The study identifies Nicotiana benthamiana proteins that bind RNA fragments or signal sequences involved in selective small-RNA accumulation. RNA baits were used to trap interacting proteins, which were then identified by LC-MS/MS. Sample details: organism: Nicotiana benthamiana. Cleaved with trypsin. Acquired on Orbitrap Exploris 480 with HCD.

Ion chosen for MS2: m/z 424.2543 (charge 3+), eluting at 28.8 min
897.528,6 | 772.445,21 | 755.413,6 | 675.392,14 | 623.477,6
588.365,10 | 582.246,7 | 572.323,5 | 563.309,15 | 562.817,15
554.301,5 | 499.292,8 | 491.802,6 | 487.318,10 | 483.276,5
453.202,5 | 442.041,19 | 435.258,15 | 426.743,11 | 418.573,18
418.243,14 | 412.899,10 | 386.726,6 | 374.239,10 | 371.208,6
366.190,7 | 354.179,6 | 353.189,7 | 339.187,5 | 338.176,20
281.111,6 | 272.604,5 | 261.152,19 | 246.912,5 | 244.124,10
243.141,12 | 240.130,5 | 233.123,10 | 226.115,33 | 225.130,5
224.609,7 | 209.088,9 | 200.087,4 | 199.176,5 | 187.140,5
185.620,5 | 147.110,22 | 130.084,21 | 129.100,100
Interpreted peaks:
147.110,y1
261.152,y2
374.239,y3
487.318,y4
588.365,y5
675.392,y6
772.445,y7
386.726,y7(2+)
499.292,b4
562.817,b10(2+)
129.100,y1-18
130.084,y1-17
243.141,y2-18
244.124,y2-17
755.413,y7-17
563.309,y10-17(2+)
240.130,b2-17
353.189,b3-18
554.301,b10-17(2+)
418.243,p-18(3+)
418.573,p-17(3+)
Peptide: KQNKPSTLLNK
Confidence: secure
Runners-up: none close
Calculated monoisotopic mass: 1269.7405 Da
Bonds covered: 7 of 10
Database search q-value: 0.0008
Neutral mass: 1269.741 Da
Order not fixed by the main ion series: K1-K4